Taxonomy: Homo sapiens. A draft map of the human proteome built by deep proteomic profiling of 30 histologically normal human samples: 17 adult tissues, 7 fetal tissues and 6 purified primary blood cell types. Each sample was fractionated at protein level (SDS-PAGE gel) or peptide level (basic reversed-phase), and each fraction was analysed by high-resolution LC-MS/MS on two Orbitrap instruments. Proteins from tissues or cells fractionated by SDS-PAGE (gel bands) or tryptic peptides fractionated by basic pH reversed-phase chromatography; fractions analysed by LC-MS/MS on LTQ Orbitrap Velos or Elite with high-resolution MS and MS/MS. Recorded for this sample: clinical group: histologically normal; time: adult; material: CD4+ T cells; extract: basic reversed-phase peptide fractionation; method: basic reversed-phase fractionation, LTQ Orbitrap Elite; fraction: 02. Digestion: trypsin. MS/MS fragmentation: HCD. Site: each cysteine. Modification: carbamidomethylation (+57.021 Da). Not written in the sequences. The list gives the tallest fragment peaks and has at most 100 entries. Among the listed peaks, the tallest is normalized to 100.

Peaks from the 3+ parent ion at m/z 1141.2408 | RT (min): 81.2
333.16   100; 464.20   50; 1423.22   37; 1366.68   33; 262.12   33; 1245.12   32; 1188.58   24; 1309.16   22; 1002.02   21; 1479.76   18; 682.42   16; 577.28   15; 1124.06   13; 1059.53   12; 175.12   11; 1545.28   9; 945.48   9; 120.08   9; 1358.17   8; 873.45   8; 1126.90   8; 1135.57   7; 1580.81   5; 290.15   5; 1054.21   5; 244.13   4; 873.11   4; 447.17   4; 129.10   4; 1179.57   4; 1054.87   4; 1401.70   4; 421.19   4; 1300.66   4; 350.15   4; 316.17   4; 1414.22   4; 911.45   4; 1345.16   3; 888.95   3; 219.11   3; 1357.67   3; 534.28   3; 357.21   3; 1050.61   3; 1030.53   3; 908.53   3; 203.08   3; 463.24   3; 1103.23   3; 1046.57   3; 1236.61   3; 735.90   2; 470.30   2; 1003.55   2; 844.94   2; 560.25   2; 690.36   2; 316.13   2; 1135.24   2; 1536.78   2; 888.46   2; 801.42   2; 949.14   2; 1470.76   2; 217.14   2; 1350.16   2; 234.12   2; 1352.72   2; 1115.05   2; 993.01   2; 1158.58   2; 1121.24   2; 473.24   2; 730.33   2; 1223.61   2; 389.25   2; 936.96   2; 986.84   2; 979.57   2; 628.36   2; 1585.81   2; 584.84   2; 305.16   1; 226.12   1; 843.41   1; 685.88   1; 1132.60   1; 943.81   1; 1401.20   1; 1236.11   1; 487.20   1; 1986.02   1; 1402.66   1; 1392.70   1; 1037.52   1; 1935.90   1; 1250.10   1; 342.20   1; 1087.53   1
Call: (carb)-AFAMIIDKLEEDINSSMTNSTAASRPPVTLR (99%)
PTMs: carbamylation on the N-terminus
Elemental formula: C145H241N41O50S2
Theoretical neutral mass: 3420.7017 Da
Precursor error: -0.3 ppm
Explained intensity: 86%
Backbone bonds with an ion: 22 of 30
From protein: Poly(rC)-binding protein 1 (PCBP1, Q15365)
Position in protein: 71-101
Peaks accounted for: imm. F (120.08) | y1 (175.12) | internal-AM (203.08) | internal-FA (219.11) | a2 (234.12) | internal-DK (244.13) | b2 (262.12) | a3 (305.16) | internal-AMI (316.17) | b3 (333.16) | internal-IID (342.20) | internal-FAM (350.15) | internal-IDK (357.21) | y3 (389.25) | internal-FAMI (463.24) | b4 (464.20) | internal-IIDK (470.30) | internal-MIID (473.24) | internal-LEED (487.20) | b5 (577.28) | y11++ (584.84) | y12++ (628.36) | y6 (682.42) | b6 (690.36) | y14++ (735.90) | y15++ (801.42) | y16++ (844.94) | y17++ (888.46) | y8-NH3 (908.53) | y18-NH3++ (936.96) | y18++ (945.48) | y9-NH3 (979.57) | y19-H2O++ (993.01) | y19++ (1002.02) | y28+++ (1030.53) | b9 (1046.57) | y10-NH3 (1050.61) | y29+++ (1054.21) | y20++ (1059.53) | y30+++ (1103.23) | y21-H2O++ (1115.05) | y21++ (1124.06) | precursor-H2O+++ (1135.24) | precursor-NH3+++ (1135.57) | b10-NH3 (1158.58) | y22-H2O++ (1179.57) | y22++ (1188.58) | y23-H2O++ (1236.11) | y23-NH3++ (1236.61) | y23++ (1245.12) | y24-NH3++ (1300.66) | y24++ (1309.16) | y13-NH3 (1352.72) | y25-H2O++ (1357.67) | y25-NH3++ (1358.17) | y25++ (1366.68) | b12-NH3 (1402.66) | y26-H2O++ (1414.22) | y26++ (1423.22) | y27-H2O++ (1470.76) | y27++ (1479.76) | y28-NH3++ (1536.78) | y28++ (1545.28) | y29++ (1580.81) | y19-NH3 (1986.02)